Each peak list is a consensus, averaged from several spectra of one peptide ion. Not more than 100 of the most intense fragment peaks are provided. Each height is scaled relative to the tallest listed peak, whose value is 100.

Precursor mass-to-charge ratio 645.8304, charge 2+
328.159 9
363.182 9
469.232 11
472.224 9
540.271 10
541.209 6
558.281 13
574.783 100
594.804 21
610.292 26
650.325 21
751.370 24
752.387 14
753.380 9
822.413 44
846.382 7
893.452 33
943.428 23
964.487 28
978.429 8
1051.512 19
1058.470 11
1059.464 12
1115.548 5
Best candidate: AAPSAAATSTVESK
ID confidence: almost certain, 99%
Close rivals: none in contention
Mods: none
Elemental formula: C53H91N15O22
Monoisotopic mass: 1289.6463 Da
Explained intensity: 69%
Order not shown by the fragments: S9-V11, E12-K14
What each peak is: 363.182 y3, 469.232 b6, 540.271 b7, 574.783 y12^2, 610.292 y13^2, 650.325 y6, 751.370 y7, 822.413 y8, 893.452 y9, 964.487 y10, 1051.512 y11

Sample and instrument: Biological source: Zea mays. Precursors were fragmented using CID.